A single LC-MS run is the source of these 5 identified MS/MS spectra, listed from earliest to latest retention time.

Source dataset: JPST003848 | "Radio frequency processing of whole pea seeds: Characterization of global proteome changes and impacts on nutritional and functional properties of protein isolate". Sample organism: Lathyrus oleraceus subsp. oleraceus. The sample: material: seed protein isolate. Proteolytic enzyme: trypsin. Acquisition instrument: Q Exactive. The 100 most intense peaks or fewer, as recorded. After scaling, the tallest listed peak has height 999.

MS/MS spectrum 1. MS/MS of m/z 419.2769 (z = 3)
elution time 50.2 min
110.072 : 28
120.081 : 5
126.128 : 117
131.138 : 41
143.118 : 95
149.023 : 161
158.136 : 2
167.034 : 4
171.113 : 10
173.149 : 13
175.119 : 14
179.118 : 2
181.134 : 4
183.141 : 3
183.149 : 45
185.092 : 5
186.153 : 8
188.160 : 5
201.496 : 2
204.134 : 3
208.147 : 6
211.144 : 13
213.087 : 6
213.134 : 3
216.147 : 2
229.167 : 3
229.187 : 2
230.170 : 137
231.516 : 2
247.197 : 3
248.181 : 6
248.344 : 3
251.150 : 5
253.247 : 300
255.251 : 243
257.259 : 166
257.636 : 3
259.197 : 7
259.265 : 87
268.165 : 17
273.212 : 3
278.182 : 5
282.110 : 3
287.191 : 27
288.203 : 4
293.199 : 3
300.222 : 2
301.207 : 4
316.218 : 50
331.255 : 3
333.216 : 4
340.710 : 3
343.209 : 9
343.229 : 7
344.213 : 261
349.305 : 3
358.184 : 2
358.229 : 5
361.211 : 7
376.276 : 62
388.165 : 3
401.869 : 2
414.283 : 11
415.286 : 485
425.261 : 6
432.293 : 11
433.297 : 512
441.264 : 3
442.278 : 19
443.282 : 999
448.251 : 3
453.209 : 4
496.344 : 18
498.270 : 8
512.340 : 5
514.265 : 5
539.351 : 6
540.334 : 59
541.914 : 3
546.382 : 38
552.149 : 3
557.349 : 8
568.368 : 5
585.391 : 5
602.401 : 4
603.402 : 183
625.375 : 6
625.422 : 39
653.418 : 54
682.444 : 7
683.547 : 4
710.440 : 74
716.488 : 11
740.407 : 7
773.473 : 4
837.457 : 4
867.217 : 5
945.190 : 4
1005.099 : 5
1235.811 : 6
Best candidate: [TMT6plex]-GGVPIGIGK[TMT6plex]
Estimated confidence: 99%
Other candidates: nothing close
PTMs: a TMT 6/10/11-plex tag on the N-terminus and a TMT 6/10/11-plex tag on K9
Formula: C52[13C]8H104N12[15N]2O14
Share of listed intensity explained: 72%
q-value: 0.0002
Assignments: 126.128 = tag reporter | 131.138 = tag reporter | 143.118 = int(IG-CO) | 171.113 = int(IG) | 183.149 = int(PI-CO) | 211.144 = int(PI) | 230.170 = cleaved tag | 259.197 = a1 | 268.165 = int(PIG) | 287.191 = b1 | 316.218 = a2 | 344.213 = b2 | 376.276 = y1 | 415.286 = a3 | 433.297 = y2 | 443.282 = b3 | 512.340 = a4 | 540.334 = b4 | 546.382 = y3 | 585.391 = y4-H2O | 603.402 = y4 | 625.422 = a5 | 653.418 = b5 | 682.444 = a6 | 710.440 = b6 | 716.488 = y5

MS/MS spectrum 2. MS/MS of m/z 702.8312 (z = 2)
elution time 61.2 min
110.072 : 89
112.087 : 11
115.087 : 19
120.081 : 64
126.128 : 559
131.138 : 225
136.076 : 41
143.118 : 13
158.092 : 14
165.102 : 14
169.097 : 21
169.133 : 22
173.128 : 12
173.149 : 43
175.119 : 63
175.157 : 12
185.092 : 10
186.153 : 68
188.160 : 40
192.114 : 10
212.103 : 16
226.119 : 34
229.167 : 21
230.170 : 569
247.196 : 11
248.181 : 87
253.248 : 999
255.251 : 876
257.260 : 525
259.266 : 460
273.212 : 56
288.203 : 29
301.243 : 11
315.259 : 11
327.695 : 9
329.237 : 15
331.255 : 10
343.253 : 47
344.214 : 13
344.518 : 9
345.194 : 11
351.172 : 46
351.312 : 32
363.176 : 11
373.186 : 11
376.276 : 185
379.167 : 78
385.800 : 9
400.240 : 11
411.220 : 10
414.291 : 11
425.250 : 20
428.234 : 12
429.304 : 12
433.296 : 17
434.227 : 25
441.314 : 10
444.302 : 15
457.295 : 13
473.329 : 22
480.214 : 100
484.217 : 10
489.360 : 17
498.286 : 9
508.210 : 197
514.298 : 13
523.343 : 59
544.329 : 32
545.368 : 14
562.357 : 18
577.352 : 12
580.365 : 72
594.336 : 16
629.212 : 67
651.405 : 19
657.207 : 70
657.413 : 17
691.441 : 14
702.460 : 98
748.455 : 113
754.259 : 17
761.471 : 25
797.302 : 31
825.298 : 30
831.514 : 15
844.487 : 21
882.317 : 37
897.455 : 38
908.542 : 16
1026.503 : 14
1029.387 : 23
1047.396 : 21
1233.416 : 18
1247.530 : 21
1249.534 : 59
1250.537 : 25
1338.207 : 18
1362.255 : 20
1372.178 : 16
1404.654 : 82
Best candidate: [+229.1629]-C[+45.9877]EC[+45.9877]PAGFK[+229.1629]
Estimated confidence: 90%
Other candidates: nothing close
Source protein: Vacuolar-sorting receptor 1 (KIW84_065788, A0A9D4WDZ6)
Assignments: 120.081 = immonium F | 126.128 = tag reporter | 131.138 = tag reporter | 230.170 = cleaved tag | 351.172 = a1 | 376.276 = y1 | 379.167 = b1 | 480.214 = a2 | 508.210 = b2 | 523.343 = y2 | 562.357 = y3-H2O | 580.365 = y3 | 629.212 = a3 | 651.405 = y4 | 657.207 = b3 | 748.455 = y5 | 754.259 = b4 | 797.302 = a5 | 825.298 = b5 | 882.317 = b6 | 897.455 = y6 | 1026.503 = y7 | 1029.387 = b7 | 1404.654 = parent

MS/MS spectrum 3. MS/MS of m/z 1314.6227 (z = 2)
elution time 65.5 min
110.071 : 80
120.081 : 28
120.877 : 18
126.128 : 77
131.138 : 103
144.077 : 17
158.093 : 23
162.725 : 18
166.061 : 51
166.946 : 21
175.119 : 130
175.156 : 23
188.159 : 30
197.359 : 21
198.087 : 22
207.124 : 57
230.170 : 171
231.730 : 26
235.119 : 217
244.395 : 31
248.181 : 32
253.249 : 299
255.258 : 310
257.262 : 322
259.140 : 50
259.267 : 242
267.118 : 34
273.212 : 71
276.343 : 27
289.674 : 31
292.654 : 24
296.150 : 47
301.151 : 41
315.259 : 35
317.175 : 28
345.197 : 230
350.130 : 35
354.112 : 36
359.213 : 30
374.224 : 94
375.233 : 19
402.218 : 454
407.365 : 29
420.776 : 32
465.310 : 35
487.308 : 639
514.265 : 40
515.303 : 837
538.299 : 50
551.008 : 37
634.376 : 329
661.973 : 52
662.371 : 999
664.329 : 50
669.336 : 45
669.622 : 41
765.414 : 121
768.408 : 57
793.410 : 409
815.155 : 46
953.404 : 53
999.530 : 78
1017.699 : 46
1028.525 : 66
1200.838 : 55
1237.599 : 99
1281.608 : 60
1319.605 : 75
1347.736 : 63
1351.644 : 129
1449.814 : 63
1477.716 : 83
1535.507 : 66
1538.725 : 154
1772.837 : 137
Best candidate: [TMT6plex]-DGIFMPHWNM[Oxidation]NANSVMYVTR
Estimated confidence: 99%
Other candidates: nothing close
PTMs: a TMT 6/10/11-plex tag on the N-terminus and oxidation on M10
Formula: C113[13C]4H175N30[15N]O32S3
Share of listed intensity explained: 63%
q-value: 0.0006
Source protein: Cupin type-1 domain-containing protein (KIW84_032049, A0A9D4XTC5)
Assignments: 110.071 = immonium H | 120.081 = immonium F | 126.128 = tag reporter | 131.138 = tag reporter | 158.093 = y1-NH3 | 175.119 = y1 | 207.124 = int(PH-CO) | 230.170 = cleaved tag | 235.119 = int(PH) | 259.140 = y2-NH3 | 301.151 = int(NSV) | 345.197 = b1 | 374.224 = a2 | 375.233 = y3 | 402.218 = b2 | 487.308 = a3 | 515.303 = b3 | 538.299 = y4 | 634.376 = a4 | 662.371 = b4 | 669.336 = y5 | 765.414 = a5 | 768.408 = y6 | 793.410 = b5 | 1237.599 = y11-CH4SO | 1351.644 = y12-CH4SO

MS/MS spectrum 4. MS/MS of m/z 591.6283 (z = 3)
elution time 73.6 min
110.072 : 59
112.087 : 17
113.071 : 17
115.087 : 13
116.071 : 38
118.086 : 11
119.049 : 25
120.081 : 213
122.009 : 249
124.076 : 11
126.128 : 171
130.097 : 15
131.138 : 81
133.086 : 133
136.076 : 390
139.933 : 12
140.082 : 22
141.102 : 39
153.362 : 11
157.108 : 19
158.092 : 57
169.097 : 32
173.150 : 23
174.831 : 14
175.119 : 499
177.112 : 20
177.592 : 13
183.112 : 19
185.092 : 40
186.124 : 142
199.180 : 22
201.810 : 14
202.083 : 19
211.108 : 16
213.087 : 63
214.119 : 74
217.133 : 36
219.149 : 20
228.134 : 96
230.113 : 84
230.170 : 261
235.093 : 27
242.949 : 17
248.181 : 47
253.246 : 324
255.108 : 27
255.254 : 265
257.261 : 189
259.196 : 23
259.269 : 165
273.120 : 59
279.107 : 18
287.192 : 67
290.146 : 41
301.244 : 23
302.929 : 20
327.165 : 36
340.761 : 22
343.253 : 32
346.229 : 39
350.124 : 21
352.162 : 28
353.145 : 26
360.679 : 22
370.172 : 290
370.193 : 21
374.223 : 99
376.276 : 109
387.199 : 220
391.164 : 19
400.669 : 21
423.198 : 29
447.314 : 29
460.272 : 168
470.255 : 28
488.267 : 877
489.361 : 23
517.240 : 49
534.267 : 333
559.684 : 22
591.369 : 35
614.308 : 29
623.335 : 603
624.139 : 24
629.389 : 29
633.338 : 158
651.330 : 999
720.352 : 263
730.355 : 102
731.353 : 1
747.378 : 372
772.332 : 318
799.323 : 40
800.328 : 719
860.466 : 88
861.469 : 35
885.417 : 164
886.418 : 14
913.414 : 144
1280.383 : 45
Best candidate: [+229.1629]-GSNYC[+45.9877]LINVFPDR
Estimated confidence: 90%
Other candidates: nothing close
Source protein: Probable N-acetyl-gamma-glutamyl-phosphate reductase, chloroplastic (KIW84_063014, A0A9D5A921)
Assignments: 112.087 = immonium R-NH3 | 120.081 = immonium F | 126.128 = tag reporter | 131.138 = tag reporter | 136.076 = immonium Y | 157.108 = y1-H2O | 158.092 = y1-NH3 | 175.119 = y1 | 185.092 = int(PD-CO) | 186.124 = int(NV-CO) | 202.083 = int(SN) | 213.087 = int(PD) | 214.119 = int(NV) | 228.134 = int(IN) | 230.170 = cleaved tag | 259.196 = a1 | 273.120 = y2-NH3 | 287.192 = b1 | 290.146 = y2 | 346.229 = a2 | 370.172 = y3-NH3 | 374.223 = b2 | 387.199 = y3 | 460.272 = a3 | 470.255 = b3-H2O | 488.267 = b3 | 517.240 = y4-NH3 | 534.267 = y4 | 623.335 = a4 | 633.338 = y5 | 651.330 = b4 | 730.355 = y6-NH3 | 731.353 = y6-NH3 iso1 | 747.378 = y6 | 772.332 = a5 | 800.328 = b5 | 860.466 = y7 | 861.469 = y7 iso1 | 885.417 = a6 | 886.418 = a6 iso1 | 913.414 = b6

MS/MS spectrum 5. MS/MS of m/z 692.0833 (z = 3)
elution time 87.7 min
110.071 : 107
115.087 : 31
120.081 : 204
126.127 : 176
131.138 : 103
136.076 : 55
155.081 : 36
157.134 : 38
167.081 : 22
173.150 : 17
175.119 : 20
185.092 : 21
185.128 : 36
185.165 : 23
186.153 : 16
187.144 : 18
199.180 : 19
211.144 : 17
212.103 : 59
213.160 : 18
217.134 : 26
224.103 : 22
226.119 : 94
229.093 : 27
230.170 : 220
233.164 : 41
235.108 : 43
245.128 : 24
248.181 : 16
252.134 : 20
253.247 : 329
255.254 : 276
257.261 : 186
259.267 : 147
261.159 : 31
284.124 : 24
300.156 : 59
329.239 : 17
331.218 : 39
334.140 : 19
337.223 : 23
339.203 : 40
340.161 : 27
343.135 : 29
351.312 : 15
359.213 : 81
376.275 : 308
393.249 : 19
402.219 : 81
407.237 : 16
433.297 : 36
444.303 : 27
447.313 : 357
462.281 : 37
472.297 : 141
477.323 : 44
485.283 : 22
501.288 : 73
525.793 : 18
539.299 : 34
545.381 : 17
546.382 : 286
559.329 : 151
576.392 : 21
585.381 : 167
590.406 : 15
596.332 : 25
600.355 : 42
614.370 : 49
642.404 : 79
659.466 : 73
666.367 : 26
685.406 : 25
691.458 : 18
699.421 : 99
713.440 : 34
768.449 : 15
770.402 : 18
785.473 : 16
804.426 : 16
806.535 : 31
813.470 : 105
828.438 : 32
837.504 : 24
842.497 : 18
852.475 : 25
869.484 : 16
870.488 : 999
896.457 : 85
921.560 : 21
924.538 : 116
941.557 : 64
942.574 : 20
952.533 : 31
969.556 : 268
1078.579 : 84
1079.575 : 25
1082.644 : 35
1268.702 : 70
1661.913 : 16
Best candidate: [TMT6plex]-ELLGGNGVLADFLVAK[TMT6plex]
Estimated confidence: 99%
Other candidates: nothing close
PTMs: a TMT 6/10/11-plex tag on the N-terminus and a TMT 6/10/11-plex tag on K16
Formula: C90[13C]8H162N20[15N]2O26
Share of listed intensity explained: 59%
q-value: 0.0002
Source protein: Acyl-coenzyme A oxidase 4 (KIW84_034160, A0A9D4Y398)
Assignments: 120.081 = immonium F | 126.127 = tag reporter | 131.138 = tag reporter | 157.134 = int(LA-CO) | 185.128 = int(LA) | 185.165 = int(VL-CO) | 213.160 = int(VL) | 229.093 = int(GGN) | 230.170 = cleaved tag | 233.164 = int(FL-CO) | 261.159 = int(FL) | 300.156 = int(LAD) | 331.218 = a1 | 334.140 = int(ADF) | 359.213 = b1 | 376.275 = y1 | 444.303 = a2 | 447.313 = y2 | 472.297 = b2 | 546.382 = y3 | 585.381 = b3 | 642.404 = b4 | 659.466 = y4 | 699.421 = b5 | 785.473 = a6 | 806.535 = y5 | 813.470 = b6 | 842.497 = a7 | 852.475 = b7-H2O | 870.488 = b7 | 921.560 = y6 | 941.557 = a8 | 952.533 = b8-NH3 | 969.556 = b8 | 1082.644 = b9 | 1268.702 = b11